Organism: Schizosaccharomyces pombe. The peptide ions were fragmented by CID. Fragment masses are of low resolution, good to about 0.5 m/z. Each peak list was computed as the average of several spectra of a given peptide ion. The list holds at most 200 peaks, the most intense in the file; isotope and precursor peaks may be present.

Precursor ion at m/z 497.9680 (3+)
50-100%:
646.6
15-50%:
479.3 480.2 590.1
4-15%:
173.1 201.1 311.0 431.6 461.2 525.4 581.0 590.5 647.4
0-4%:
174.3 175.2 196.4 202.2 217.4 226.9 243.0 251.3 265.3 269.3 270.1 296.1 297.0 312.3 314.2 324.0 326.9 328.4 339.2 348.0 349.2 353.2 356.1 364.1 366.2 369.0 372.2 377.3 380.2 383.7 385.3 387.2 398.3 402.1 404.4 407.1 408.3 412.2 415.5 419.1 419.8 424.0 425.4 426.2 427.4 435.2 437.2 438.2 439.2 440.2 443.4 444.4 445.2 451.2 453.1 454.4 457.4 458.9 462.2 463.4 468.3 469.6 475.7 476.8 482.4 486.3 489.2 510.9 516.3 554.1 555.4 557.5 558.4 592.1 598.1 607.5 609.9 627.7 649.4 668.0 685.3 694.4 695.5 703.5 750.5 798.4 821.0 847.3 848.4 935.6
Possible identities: {"SLLEEIIHIGIVR": "firm"}
Chemical formula: C68H118N18O19
Theoretical neutral mass: 1490.8821 Da
Explained intensity: 51%
Bond coverage: 7 of 12
Species: Schizosaccharomyces pombe
Peaks accounted for:
- 173.1: a2
- 201.1: b2
- 348.0: y6^2
- 404.4: y7^2
- 431.6: y11^3
- 444.4: y4
- 461.2: y8^2
- 557.5: y5
- 581.0: y10-H2O^2
- 590.1: y10^2
- 646.6: y11^2